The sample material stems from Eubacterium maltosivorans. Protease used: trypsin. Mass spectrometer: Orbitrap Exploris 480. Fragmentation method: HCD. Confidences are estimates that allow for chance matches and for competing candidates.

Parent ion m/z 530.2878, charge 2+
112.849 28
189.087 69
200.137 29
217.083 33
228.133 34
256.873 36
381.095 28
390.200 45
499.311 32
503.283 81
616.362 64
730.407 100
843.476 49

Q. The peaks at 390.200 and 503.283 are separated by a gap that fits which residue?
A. The peaks are 113.083 apart, matching leucine or isoleucine (L/I) with residue mass 113.084.

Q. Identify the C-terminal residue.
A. Lysine, i.e. K.

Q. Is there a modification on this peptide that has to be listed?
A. No, there is none to report.

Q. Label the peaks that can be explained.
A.
| m/z | ion |
|---|---|
| 189.087 | a2 |
| 217.083 | b2 |
| 228.133 | internal LN |
| 390.200 | y3 |
| 503.283 | y4 |
| 616.362 | y5 |
| 730.407 | y6 |

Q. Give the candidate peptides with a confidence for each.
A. DTLNIINEK [99%]